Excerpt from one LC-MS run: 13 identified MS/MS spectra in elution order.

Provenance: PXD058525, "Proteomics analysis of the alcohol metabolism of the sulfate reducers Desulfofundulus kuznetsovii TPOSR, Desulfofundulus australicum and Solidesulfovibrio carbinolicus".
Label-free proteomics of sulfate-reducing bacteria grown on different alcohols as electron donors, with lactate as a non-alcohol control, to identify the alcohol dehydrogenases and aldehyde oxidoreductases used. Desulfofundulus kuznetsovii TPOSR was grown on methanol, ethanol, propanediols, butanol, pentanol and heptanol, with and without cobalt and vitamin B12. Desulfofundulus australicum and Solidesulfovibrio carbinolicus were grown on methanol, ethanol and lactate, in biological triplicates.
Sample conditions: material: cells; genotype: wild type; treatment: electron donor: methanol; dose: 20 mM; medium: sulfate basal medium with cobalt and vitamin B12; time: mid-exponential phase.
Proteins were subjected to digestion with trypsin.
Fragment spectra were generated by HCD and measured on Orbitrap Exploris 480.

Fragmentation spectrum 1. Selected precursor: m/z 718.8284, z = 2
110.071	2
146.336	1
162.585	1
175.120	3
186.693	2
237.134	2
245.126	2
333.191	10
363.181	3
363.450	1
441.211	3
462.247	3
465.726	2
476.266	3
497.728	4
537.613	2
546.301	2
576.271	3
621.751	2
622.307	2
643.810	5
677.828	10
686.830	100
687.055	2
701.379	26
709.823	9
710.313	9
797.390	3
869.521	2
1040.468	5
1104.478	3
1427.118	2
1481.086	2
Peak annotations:
y1: 175.12
y3: 333.19
y5: 576.27
y8^2: 497.73
b9: 1104.48
y2-NH3: 245.13
y8-CH4SO^2: 465.73
b7-CH4SO: 797.39
b9-CH4SO: 1040.47
prec-CH4SO^2: 686.83
prec-H2O^2: 709.82
prec-NH3^2: 710.31
Best hit: EALEM(ox)RDQDASR
Reliability: very likely
Precursor error: +4.2 ppm; Bonds covered: 4 of 11; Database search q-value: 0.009; Precursor neutral mass: 1435.642 Da

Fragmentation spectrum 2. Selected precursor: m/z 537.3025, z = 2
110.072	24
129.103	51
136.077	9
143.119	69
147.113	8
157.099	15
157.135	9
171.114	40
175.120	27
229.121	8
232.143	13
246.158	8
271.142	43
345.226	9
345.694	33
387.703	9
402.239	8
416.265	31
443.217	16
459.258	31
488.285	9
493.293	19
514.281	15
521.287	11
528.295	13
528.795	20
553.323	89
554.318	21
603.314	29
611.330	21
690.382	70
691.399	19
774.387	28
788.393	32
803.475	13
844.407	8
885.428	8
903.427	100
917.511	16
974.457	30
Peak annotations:
y1: 175.12
y2: 232.14
y3: 345.23
y4: 416.27
y5: 553.32
y6: 690.38
y6^2: 345.69
y7: 803.48
y7^2: 402.24
y8: 917.51
y8^2: 459.26
b2: 157.10
b3: 271.14
b5: 521.29
a2: 129.10
a5: 493.29
prec-H2O^2: 528.30
prec-NH3^2: 528.80
LG-CO internal: 143.12
LG internal: 171.11
imm H: 110.07
Best hit: GVNLHHALGR
Reliability: near certain
Precursor error: +1.3 ppm; Bonds covered: 8 of 9; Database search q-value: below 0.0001; Precursor neutral mass: 1072.590 Da

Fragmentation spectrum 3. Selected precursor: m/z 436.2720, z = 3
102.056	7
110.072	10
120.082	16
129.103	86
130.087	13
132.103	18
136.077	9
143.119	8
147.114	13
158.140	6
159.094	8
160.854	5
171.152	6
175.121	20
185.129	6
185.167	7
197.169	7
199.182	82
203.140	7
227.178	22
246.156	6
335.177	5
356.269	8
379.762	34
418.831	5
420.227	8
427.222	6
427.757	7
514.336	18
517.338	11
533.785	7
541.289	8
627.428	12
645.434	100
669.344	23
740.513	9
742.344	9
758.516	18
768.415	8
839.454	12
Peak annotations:
y1: 175.12
y4: 541.29
y6: 669.34
y6^2: 335.18
y7: 768.42
y8: 839.45
y8^2: 420.23
imm H: 110.07
Best hit: KILIAVGATHQR
Reliability: very likely
Precursor error: +4.6 ppm; Bonds covered: 5 of 11; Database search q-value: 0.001; Precursor neutral mass: 1305.794 Da

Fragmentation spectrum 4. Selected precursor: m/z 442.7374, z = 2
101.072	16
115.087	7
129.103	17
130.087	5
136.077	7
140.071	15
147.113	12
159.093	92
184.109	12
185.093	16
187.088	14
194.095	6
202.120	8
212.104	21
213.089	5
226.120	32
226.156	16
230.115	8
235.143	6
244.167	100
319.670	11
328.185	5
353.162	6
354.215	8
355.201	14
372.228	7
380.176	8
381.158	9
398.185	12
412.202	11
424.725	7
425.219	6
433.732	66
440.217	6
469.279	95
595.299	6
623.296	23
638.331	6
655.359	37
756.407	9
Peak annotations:
y1: 147.11
y2: 244.17
y3: 372.23
y4: 469.28
y4^2: 235.14
y5: 655.36
y5^2: 328.19
y6: 756.41
b2: 230.12
y1-H2O: 129.10
y1-NH3: 130.09
y2-H2O: 226.16
y3-H2O: 354.22
y3-NH3: 355.20
y5-NH3: 638.33
y5-NH3^2: 319.67
b2-H2O: 212.10
b2-NH3: 213.09
b3-H2O: 398.19
b5-H2O: 623.30
a1: 101.07
a2: 202.12
prec-H2O^2: 433.73
PQ internal: 226.12
WPQ internal: 412.20
imm W: 159.09
Best hit: QTWPQPK
Reliability: near certain
Precursor error: +5.7 ppm; Bonds covered: 6 of 6; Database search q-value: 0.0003; Precursor neutral mass: 883.460 Da

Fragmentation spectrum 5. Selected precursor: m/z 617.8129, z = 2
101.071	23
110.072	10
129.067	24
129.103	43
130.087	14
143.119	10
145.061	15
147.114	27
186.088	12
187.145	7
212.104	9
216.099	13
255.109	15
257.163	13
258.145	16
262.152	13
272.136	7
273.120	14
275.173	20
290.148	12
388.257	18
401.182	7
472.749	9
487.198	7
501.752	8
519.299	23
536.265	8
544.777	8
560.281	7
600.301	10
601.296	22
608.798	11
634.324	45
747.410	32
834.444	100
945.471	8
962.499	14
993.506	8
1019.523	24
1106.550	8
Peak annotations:
y1: 147.11
y2: 275.17
y3: 388.26
y4: 519.30
y5: 634.32
y6: 747.41
y7: 834.44
y8: 962.50
y9: 1019.52
y10: 1106.55
b2: 129.07
b3: 216.10
b4: 273.12
b5: 401.18
b7: 601.30
y1-H2O: 129.10
y1-NH3: 130.09
y2-H2O: 257.16
y2-NH3: 258.15
y8-NH3: 945.47
y8-H2O^2: 472.75
y9-NH3^2: 501.75
y10-H2O^2: 544.78
b4-H2O: 255.11
a2: 101.07
GS internal: 145.06
GQ internal: 186.09
Best hit: AGSGQSLDMLQK
Reliability: near certain
Precursor error: +7.2 ppm; Bonds covered: 10 of 11; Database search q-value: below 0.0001; Precursor neutral mass: 1233.611 Da

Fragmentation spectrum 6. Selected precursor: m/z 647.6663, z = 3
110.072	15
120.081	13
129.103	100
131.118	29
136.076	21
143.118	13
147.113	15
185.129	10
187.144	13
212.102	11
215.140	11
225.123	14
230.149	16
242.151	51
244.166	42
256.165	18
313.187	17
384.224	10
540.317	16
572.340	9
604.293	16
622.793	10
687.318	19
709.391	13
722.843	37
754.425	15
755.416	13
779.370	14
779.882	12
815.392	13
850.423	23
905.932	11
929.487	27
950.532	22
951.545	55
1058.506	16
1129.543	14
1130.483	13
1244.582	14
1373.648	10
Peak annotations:
y1: 147.11
y2: 244.17
y6: 572.34
y7: 709.39
y9: 929.49
y10: 1058.51
y11: 1129.54
y12: 1244.58
y12^2: 622.79
y13: 1373.65
y13^2: 687.32
y14^2: 722.84
y15^2: 779.37
y17^2: 850.42
b2: 242.15
b3: 313.19
b4: 384.22
y1-H2O: 129.10
y18-NH3^2: 905.93
b2-NH3: 225.12
AL internal: 185.13
AAL internal: 256.17
imm H: 110.07
imm Y: 136.08
Best hit: IQAALAEDAEGYHGSLAPK
Reliability: near certain
Precursor error: +6.8 ppm; Bonds covered: 13 of 18; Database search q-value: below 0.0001; Precursor neutral mass: 1939.977 Da

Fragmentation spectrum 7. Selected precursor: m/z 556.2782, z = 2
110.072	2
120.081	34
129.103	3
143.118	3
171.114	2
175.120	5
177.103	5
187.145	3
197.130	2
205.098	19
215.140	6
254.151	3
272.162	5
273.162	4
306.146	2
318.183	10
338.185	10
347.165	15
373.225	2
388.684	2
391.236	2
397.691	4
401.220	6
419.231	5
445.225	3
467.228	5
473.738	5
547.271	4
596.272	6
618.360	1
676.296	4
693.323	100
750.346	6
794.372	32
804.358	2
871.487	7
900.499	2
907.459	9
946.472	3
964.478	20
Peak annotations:
y1: 175.12
y2: 338.19
y3: 467.23
y4: 596.27
y5: 693.32
y5^2: 347.17
y6: 794.37
y6^2: 397.69
y7: 907.46
y8: 964.48
b2: 205.10
b3: 318.18
b4: 419.23
y5-NH3: 676.30
y6-H2O^2: 388.68
y7-H2O^2: 445.23
y8-H2O: 946.47
y8-H2O^2: 473.74
b4-H2O: 401.22
a2: 177.10
a4: 391.24
prec-H2O^2: 547.27
GL-CO internal: 143.12
GL internal: 171.11
LT-CO internal: 187.15
LT-H2O internal: 197.13
LT internal: 215.14
GLT-H2O internal: 254.15
GLT internal: 272.16
imm F: 120.08
Best hit: FGLTPEEYR
Reliability: near certain
Precursor error: +6.5 ppm; Bonds covered: 8 of 8; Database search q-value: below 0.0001; Precursor neutral mass: 1110.542 Da

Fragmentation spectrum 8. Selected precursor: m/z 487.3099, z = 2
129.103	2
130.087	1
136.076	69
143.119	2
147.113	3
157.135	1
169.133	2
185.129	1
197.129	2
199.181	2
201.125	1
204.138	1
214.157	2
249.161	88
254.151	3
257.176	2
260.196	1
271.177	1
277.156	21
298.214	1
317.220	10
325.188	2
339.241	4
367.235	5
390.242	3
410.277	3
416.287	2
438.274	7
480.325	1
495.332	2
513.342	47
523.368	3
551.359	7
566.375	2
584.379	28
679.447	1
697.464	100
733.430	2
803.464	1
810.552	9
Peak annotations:
y1: 147.11
y2: 260.20
y3: 317.22
y4: 416.29
y5: 513.34
y5^2: 257.18
y6: 584.38
y7: 697.46
y8: 810.55
b2: 277.16
b3: 390.24
y1-H2O: 129.10
y1-NH3: 130.09
a2: 249.16
LA-CO internal: 157.14
PV-CO internal: 169.13
LA internal: 185.13
PV internal: 197.13
PVG internal: 254.15
ILA internal: 298.21
APVG internal: 325.19
PVGI internal: 367.24
imm Y: 136.08
Best hit: YILAPVGIK
Reliability: near certain
Precursor error: +4.6 ppm; Bonds covered: 8 of 8; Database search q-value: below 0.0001; Precursor neutral mass: 972.605 Da

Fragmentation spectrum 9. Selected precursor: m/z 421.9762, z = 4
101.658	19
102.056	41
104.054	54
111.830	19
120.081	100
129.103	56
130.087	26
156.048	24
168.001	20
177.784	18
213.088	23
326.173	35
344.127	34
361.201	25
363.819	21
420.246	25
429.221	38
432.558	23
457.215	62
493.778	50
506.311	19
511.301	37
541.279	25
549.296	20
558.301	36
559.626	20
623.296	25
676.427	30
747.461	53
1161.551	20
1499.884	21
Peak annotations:
y4: 511.30
y7^2: 420.25
y8^2: 493.78
y9^2: 558.30
b3: 344.13
b4: 457.22
y1-H2O: 129.10
y1-NH3: 130.09
y9-H2O^2: 549.30
a4: 429.22
PD internal: 213.09
PDL internal: 326.17
imm E: 102.06
imm M: 104.05
imm F: 120.08
Best hit: MPDLIEFAEKHNLK
Reliability: very likely
Precursor error: +6.1 ppm; Bonds covered: 6 of 13; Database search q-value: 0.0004; Precursor neutral mass: 1683.876 Da

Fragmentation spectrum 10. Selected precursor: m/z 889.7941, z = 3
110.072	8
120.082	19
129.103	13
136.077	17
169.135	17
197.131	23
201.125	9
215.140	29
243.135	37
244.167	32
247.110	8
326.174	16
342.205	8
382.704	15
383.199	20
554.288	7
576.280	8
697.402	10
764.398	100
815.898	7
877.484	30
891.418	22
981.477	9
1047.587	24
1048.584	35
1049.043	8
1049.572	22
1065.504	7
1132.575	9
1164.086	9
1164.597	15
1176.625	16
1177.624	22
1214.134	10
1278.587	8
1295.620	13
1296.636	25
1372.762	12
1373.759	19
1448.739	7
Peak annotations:
y6: 764.40
y6^2: 382.70
y7: 877.48
y9: 1047.59
y10: 1176.63
y12: 1372.76
b2: 243.14
b3: 342.21
b8: 981.48
b11: 1295.62
b5-H2O: 554.29
b11-NH3: 1278.59
a2: 215.14
PV-CO internal: 169.14
PV internal: 197.13
VT internal: 201.13
VM(ox) internal: 247.11
EPV internal: 326.17
imm Y: 136.08
y10 isotope: 1177.62
y12 isotope: 1373.76
Best hit: ELVTEYVM(ox)KGEPVEGIIPVTYER
Reliability: very likely
Precursor error: +3.4 ppm; Bonds covered: 8 of 22; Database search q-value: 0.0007; Precursor neutral mass: 2666.360 Da

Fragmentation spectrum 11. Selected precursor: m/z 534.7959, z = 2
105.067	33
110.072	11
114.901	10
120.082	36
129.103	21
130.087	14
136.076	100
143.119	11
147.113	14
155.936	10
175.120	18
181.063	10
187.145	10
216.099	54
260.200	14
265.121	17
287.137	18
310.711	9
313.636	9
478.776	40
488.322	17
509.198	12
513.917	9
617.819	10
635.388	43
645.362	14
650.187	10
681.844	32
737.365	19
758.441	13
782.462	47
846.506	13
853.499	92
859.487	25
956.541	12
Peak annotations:
y1: 175.12
y4: 488.32
y5: 635.39
y6: 782.46
y7: 853.50
b2: 216.10
b3: 287.14
imm F: 120.08
Best hit: SQAFFLLSR
Reliability: near certain
Precursor error: +0.8 ppm; Bonds covered: 5 of 8; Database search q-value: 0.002; Precursor neutral mass: 1067.577 Da

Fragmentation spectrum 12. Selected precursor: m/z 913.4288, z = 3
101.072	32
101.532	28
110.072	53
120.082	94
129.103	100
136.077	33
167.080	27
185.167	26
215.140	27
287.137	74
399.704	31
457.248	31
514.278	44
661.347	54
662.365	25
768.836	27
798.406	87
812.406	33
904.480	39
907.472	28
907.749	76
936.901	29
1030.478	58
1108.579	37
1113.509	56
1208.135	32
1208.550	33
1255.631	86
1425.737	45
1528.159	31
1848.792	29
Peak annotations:
y4: 457.25
y5: 514.28
y6: 661.35
y7: 798.41
y7^2: 399.70
y18^2: 1113.51
b3^2: 136.08
b14^2: 768.84
b18-H2O^2: 1030.48
prec-NH3^3: 907.75
imm Q: 101.07
imm H: 110.07
imm F: 120.08
Best hit: RGGQGGPMDEFFEQFEKHFGPQGR
Reliability: very likely
Precursor error: +6.9 ppm; Bonds covered: 7 of 23; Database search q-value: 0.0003; Precursor neutral mass: 2737.265 Da

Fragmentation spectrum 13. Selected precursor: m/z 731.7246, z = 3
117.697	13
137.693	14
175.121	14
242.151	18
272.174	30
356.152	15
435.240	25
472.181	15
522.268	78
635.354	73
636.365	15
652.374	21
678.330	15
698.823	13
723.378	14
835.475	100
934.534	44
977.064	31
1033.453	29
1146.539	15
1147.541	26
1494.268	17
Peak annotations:
y1: 175.12
y2: 272.17
y3: 435.24
y4: 522.27
y5: 635.35
y7: 835.48
y8: 934.53
b10: 1033.45
b11: 1146.54
y11-H2O^2: 636.37
Best hit: EAGSYGLPEELLVSLLSYPR
Reliability: very likely
Precursor error: +7.0 ppm; Bonds covered: 9 of 19; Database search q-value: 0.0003; Precursor neutral mass: 2192.152 Da